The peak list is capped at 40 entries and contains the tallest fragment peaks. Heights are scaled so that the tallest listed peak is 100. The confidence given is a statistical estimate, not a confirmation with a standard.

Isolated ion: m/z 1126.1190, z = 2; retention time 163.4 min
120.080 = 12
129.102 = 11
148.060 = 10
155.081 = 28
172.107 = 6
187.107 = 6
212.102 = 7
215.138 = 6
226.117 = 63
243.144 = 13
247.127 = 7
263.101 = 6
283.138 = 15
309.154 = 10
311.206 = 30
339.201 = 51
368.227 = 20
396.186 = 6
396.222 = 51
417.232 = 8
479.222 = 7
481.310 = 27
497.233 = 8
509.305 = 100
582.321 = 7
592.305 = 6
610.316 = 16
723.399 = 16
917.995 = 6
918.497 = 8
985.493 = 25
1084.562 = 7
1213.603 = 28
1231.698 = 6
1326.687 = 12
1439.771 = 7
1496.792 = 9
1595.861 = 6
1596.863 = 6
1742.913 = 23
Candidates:
#1 GIPGAIPPNSTLIFDVELLGVE (very likely, 90%)
Molecular formula: C104H167N23O32; Monoisotopic mass: 2250.2148 Da; Observed mass: 2250.223 Da
Peak labels: 148.060: y1 +E; 247.127: y2 +V; 417.232: y4 +LG; 1742.913: y16; 396.222: b5; 509.305: b6 +I; 1231.698: b13; 368.227: a5; 481.310: a6; 226.117: int. PGA; 309.154: int. PPN; 339.201: int. IPGA; 396.186: int. PPNS; 497.233: int. PPNST; 610.316: int. PPNSTL; 120.080: imm(F)

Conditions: The sample was sourced from Brugia malayi. The study maps N-linked glycosylation sites across the proteome of the filarial parasite Brugia malayi at three host stages: adult female worms, adult male worms and microfilariae. Tryptic peptides were deglycosylated with PNGase F in 18O water, either without enrichment (total) or after Fbs1-GYR enrichment of N-glycopeptides. Each stage sample was a pooled lysate analysed in technical triplicate. Experimental condition: material: whole worms; time: adult male; treatment: PNGase F deglycosylation in 18O water; extract: total tryptic peptides (no enrichment). The digesting enzyme was trypsin. The experiment used Q Exactive as its mass spectrometer.